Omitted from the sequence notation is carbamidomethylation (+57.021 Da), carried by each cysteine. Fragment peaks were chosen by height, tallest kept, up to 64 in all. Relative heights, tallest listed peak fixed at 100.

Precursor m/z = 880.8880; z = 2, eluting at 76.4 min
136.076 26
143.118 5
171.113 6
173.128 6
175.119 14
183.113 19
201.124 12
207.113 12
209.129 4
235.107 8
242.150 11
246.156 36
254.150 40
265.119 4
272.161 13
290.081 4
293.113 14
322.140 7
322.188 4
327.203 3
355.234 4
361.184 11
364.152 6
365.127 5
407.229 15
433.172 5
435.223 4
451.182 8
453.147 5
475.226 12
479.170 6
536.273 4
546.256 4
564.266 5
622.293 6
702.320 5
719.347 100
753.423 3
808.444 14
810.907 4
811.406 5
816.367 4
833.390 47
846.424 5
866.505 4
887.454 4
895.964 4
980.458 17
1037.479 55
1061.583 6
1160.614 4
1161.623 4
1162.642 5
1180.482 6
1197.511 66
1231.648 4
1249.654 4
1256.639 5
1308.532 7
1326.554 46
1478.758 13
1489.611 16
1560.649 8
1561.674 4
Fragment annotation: y1 at 175.12 | y2 at 246.16 | y3 at 361.18 | y4 at 475.23 | y5 at 622.29 | y6 at 719.35 | y7 at 833.39 | y8 at 980.46 | y9 at 1037.48 | y10 at 1197.51 | y11 at 1326.55 | y12 at 1489.61 | y13 at 1560.65 | b2 at 201.12 | b3 at 272.16 | b4 at 435.22 | b5 at 564.27 | y6-NH3 at 702.32 | y7-NH3 at 816.37 | y10-NH3 at 1180.48 | y11-H2O at 1308.53 | b2-H2O at 183.11 | b3-H2O at 254.15 | b5-H2O at 546.26 | a2 at 173.13 | a4 at 407.23 | a5 at 536.27 | AY-CO internal at 207.11 | AY internal at 235.11 | YE-CO internal at 265.12 | EC internal at 290.08 | YE internal at 293.11 | SAY internal at 322.14 | AYE internal at 364.15 | CGF internal at 365.13 | SAYE internal at 451.18 | YEC internal at 453.15 | CGFN internal at 479.17 | Imm-Y at 136.08
Likeliest peptide: LSAYECGFNPFNDAR
How sure: 0.99
Elemental formula: C77H109N21O25S
Calculated monoisotopic mass: 1759.7624 Da
Bonds covered: 13 of 14
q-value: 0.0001
Protein match: NADH-quinone oxidoreductase subunit A (nuoA, A0A3G8M348)
Protein positions: 41-55
Precursor neutral mass: 1759.761 Da
Order not fixed by the main ion series: L1-S2

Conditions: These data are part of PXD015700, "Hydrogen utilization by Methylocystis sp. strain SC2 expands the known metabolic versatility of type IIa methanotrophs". The sample comes from Methylocystis hydrogenophila. Recorded for this sample: strain: SC2; material: cells. The protease used was trypsin. Instrument = Q Exactive.